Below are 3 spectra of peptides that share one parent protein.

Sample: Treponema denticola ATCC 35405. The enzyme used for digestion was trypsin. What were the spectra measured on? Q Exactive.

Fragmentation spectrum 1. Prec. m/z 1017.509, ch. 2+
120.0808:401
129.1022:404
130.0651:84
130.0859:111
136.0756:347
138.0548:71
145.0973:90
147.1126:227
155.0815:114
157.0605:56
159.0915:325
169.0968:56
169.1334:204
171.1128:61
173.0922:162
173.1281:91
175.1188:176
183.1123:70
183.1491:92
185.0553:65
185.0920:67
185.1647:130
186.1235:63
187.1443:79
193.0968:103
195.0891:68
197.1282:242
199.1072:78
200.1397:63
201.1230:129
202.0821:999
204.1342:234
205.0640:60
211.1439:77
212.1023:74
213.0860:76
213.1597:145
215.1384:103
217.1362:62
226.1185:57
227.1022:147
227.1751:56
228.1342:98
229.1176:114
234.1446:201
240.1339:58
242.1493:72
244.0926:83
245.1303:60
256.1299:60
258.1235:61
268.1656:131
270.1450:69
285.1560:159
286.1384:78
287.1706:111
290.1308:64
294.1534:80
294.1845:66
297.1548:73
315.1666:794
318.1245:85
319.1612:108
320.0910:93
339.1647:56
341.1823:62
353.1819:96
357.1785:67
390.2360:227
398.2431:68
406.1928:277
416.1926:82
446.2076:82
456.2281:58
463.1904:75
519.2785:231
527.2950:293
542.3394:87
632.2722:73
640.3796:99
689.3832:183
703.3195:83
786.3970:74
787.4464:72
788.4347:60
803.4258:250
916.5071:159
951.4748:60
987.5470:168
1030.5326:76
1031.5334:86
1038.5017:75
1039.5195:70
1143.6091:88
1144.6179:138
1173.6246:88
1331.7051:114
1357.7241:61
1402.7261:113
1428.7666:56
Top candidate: SNLMWAGTWAINGLLSDGK - 99%
Assigned peaks: y1 (147.1126) | y2 (204.1342) | y3 (319.1612) | y4 (406.1928) | y5 (519.2785) | y7 (689.3832) | y8 (803.4258) | y9 (916.5071) | y10 (987.5470) | y11 (1173.6246) | y13 (1331.7051) | y14 (1402.7261) | b2 (202.0821) | b3 (315.1666) | b4 (446.2076) | b6 (703.3195) | y1-H2O (129.1022) | y1-NH3 (130.0859) | y2-H2O (186.1235) | y8-NH3 (786.3970) | b2-NH3 (185.0553) | b3-H2O (297.1548) | a3 (287.1706) | int. ING (285.1560) | int. WAGT (416.1926) | Imm-W (159.0915)

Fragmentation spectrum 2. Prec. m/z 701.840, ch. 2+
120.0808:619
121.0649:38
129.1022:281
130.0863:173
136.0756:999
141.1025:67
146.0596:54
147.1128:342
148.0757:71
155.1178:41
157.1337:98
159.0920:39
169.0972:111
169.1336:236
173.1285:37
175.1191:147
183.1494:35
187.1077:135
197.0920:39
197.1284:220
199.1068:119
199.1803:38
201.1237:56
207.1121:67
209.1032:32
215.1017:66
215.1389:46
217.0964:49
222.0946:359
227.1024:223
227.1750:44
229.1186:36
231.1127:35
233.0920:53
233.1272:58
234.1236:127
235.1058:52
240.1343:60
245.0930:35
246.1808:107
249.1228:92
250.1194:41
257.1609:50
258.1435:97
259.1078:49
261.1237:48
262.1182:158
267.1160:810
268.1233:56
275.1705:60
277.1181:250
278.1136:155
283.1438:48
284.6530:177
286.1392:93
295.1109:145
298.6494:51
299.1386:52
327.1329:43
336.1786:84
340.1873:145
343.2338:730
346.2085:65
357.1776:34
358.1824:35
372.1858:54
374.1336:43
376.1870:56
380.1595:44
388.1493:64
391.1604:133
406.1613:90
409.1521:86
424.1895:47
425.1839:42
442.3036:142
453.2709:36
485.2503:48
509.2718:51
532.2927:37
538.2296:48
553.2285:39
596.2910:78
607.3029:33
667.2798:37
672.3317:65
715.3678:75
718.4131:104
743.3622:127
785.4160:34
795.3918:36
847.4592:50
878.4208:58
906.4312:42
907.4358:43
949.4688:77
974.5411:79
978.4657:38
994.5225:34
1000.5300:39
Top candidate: MYNFEFEVPVK - 99%
Assigned peaks: y1 (147.1128) | y2 (246.1808) | y3 (343.2338) | y4 (442.3036) | y6 (718.4131) | y7 (847.4592) | y8 (994.5225) | b2 (295.1109) | b3 (409.1521) | y1-H2O (129.1022) | y1-NH3 (130.0863) | a2 (267.1160) | int. FEV (376.1870) | int. EFE-H2O (388.1493) | int. NFE (391.1604) | int. EFE (406.1613) | int. FEF (424.1895) | int. YNF (425.1839) | int. NFEF (538.2296) | int. FEFE (553.2285) | Imm-F (120.0808) | Imm-Y (136.0756)

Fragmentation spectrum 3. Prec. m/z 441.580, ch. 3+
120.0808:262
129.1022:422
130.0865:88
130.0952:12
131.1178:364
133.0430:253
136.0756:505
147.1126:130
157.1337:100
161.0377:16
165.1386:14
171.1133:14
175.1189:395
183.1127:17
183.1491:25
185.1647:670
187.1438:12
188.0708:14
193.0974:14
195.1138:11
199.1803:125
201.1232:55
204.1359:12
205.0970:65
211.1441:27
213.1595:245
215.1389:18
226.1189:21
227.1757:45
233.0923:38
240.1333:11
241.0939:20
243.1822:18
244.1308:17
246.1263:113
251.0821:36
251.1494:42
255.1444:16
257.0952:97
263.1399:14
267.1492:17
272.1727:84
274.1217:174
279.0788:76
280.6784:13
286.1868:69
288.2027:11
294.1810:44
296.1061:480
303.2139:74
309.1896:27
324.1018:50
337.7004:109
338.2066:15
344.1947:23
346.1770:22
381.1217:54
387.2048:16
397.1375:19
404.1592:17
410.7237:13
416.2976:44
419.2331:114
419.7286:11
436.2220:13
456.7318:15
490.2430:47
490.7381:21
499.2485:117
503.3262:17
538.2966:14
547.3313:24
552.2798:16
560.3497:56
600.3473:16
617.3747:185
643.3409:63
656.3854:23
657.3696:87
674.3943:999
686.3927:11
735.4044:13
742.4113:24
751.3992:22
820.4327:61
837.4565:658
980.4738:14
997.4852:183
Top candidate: VLLC(+57.02)YGGGSIKR - 99%
Assigned peaks: y1 (175.1189) | y2 (303.2139) | y3 (416.2976) | y4 (503.3262) | y5 (560.3497) | y5++ (280.6784) | y6 (617.3747) | y6++ (309.1896) | y7 (674.3943) | y7++ (337.7004) | y8 (837.4565) | y8++ (419.2331) | y9 (997.4852) | y9++ (499.2485) | b2 (213.1595) | y2-NH3 (286.1868) | y6-NH3 (600.3473) | y7-H2O (656.3854) | y7-NH3 (657.3696) | y8-NH3 (820.4327) | y9-H2O++ (490.2430) | y9-NH3++ (490.7381) | a2 (185.1647) | int. SI-H2O (183.1127) | int. LL-CO (199.1803) | int. SI (201.1232) | int. LL (227.1757) | int. LC(+57.02)-CO (246.1263) | int. LC(+57.02) (274.1217) | int. C(+57.02)Y-CO (296.1061) | int. C(+57.02)Y (324.1018) | int. C(+57.02)YG (381.1217) | int. LLC(+57.02) (387.2048) | Imm-C(cam) (133.0430) | Imm-Y (136.0756)

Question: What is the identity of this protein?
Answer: Alcohol dehydrogenase, iron-containing (TDE_1915, Q73LF0).

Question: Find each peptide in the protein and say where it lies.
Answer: MYNFEFEVPVK (1-11), VLLCYGGGSIKR (33-44), SNLMWAGTWAINGLLSDGK (242-260).

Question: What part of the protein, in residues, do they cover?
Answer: They account for 42 of the protein's 391 residues (11%).